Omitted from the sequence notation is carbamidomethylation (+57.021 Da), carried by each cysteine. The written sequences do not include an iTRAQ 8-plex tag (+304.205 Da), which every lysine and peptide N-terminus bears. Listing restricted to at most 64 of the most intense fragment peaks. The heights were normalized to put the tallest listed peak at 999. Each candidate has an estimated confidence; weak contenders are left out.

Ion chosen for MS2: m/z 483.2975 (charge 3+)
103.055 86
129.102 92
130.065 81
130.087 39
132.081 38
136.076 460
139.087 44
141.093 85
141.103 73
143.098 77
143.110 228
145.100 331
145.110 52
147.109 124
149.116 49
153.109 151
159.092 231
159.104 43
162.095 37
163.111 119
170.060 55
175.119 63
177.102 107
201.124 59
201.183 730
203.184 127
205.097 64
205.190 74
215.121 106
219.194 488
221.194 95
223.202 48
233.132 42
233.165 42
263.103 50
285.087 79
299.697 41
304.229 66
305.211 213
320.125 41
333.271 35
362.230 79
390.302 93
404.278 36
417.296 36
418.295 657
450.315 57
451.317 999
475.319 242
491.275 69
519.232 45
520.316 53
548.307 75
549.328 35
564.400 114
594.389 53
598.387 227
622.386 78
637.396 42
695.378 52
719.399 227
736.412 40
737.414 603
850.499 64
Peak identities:
451.317,y1 +K
598.387,y2 +F
299.697,y2²⁺
418.295,b1 +L
475.319,b2 +G
622.386,b3 +F
737.414,b4 +D
850.499,b5 +L
719.399,b4-H2O
390.302,a1
594.389,a3
320.125,int GFD
305.211,cleaved tag
Peptide matches:
* LGFDLFK	very high, 98%
Modifications: only the fixed ones; Elemental formula: C56[13C]14H110N14[15N]2O16; Calculated monoisotopic mass: 1446.8696 Da; Error: +0.7 ppm; Measured neutral mass: 1446.871 Da; Order taken from the database: none

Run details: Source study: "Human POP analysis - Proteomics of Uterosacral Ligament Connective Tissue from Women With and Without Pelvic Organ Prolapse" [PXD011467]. Sampled organism(s): Homo sapiens. Conditions of this sample: material: uterosacral ligament connective tissue. The digestion used trypsin. Acquisition was done on Q Exactive.